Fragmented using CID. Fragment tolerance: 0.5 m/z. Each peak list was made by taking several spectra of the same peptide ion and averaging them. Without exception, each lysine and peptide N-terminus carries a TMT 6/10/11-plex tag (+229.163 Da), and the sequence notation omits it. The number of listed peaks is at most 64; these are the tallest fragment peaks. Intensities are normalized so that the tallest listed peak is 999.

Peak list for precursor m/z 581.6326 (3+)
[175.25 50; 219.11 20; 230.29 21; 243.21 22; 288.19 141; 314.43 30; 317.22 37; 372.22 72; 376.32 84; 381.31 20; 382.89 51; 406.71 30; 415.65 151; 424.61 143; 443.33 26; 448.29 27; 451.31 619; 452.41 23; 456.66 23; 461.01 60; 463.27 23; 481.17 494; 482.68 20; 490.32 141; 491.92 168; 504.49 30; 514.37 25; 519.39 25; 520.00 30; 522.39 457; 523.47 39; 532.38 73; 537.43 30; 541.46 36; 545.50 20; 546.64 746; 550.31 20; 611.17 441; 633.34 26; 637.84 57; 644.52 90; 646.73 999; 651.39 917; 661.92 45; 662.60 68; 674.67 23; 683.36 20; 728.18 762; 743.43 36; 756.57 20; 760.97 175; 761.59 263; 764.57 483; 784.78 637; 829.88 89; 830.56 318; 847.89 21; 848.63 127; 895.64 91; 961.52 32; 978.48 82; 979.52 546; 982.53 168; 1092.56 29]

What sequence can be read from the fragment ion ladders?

With m/z 581.6326 and charge 3+, the precursor has a neutral mass of 1741.876 Da.

y series, read from the C-terminus, starting from water plus a proton (19.018):
y1 175.25: +156.23 = R
y2 288.19: +112.94 = L/I
y3 451.31: +163.12 = Y
y4 522.39: +71.08 = A
y5 651.39: +129.00 = E
y6 764.57: +113.18 = L/I
y7 895.64: +131.07 = M
y8 982.53: +86.89 = S
Remaining mass between the last y ion and MH+: 760.35 = an unresolved gap

Here is the b series, read from the N-terminus and starting from a proton (1.007):
b1 317.22: +316.21 = S with the terminal +229.16
b 761.59: +444.37 = perhaps K(+229.16) + S (order unknown)
b 848.63: +87.04 = S
b 979.52: +130.89 = M
b 1092.56: +113.04 = L/I

Reading, N- to C-terminus: S<444.37>SMLEAYLR (unresolved stretches are given as masses). I and L are not distinguished.

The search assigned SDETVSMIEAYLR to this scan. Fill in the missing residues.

444.37 = DETV (calculated 444.186)
The whole peptide comes to 1741.876 Da, against 1741.876 measured.

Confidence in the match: 99%
Explained peaks:
| m/z | ion |
|---|---|
| 175.25 | y1 |
| 288.19 | y2 |
| 317.22 | b1 |
| 382.89 | y6^2+ |
| 415.65 | b6-H2O^2+ |
| 424.61 | b6^2+ |
| 448.29 | y7^2+ |
| 451.31 | y3 |
| 452.41 | y3 iso1 |
| 481.17 | b7-H2O^2+ |
| 490.32 | b7^2+ |
| 491.92 | y8^2+ |
| 522.39 | y4 |
| 523.47 | y4 iso1 |
| 541.46 | y9^2+ |
| 546.64 | b8^2+ |
| 611.17 | b9^2+ |
| 633.34 | y5-H2O |
| 644.52 | b4-H2O |
| 646.73 | b10^2+ |
| 651.39 | y5 |
| 728.18 | b11^2+ |
| 743.43 | b5-H2O |
| 761.59 | b5 |
| 764.57 | y6 |
| 784.78 | b12^2+ |
| 848.63 | b6 |
| 895.64 | y7 |
| 961.52 | b7-H2O |
| 979.52 | b7 |
| 982.53 | y8 |
| 1092.56 | b8 |